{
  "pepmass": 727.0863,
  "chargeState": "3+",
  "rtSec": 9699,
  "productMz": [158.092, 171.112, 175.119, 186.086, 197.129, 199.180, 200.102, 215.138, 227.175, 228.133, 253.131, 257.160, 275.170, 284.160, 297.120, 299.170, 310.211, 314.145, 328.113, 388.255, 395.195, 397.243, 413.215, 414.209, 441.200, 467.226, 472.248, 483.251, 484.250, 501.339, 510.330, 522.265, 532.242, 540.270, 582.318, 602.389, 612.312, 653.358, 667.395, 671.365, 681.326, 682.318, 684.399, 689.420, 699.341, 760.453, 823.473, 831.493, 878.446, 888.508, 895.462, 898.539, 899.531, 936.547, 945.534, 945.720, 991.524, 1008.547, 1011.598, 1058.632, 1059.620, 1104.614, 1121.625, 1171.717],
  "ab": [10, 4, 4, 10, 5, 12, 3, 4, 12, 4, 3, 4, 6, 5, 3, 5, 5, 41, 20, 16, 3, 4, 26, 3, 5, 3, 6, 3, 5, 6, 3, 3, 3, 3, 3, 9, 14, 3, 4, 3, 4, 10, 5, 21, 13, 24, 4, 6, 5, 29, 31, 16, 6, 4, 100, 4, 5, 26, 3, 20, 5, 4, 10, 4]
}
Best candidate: NAQVAQSPVLLLGGAASTLLQK (confident)
Modified residues: none; Precursor error: -0.1 ppm; Matched intensity: 82%; Bonds covered: 18 of 21; Residues the ladder does not order: N1-A2, P8-V9, Q21-K22
Fragment ions: y2 275.170 | y3 388.255 | y4 501.339 | y5 602.389 | y6 689.420 | y7 760.453 | y8 831.493 | y9 888.508 | y10 945.534 | y11 1058.632 | y12 1171.717 | b2 186.086 | b3 314.145 | b4 413.215 | b5 484.250 | b6 612.312 | b7 699.341 | b9 895.462 | b10 1008.547 | b11 1121.625 | y2-H2O 257.160 | b3-NH3 297.120 | b5-NH3 467.226 | b7-H2O 681.326 | b7-NH3 682.318 | b9-NH3 878.446 | b10-NH3 991.524 | b11-NH3 1104.614 | a2 158.092 | int. VA 171.112 | int. PV 197.129 | int. LL-CO 199.180 | int. AQ 200.102 | int. TL 215.138 | int. LL 227.175 | int. QV 228.133 | int. SPV 284.160 | int. AQV 299.170 | int. PVL 310.211 | int. SPVL 397.243

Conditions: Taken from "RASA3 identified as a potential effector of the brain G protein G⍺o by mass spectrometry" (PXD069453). The sample comes from Mus musculus. Sample conditions: material: whole brain lysate immunoprecipitate; treatment: anti-Gαo IP, GDP; dose: 100 µM nucleotide; extract: gel plug in-gel tryptic digest. Digestion: trypsin. Instrument: Q Exactive Plus; fragmentation: HCD.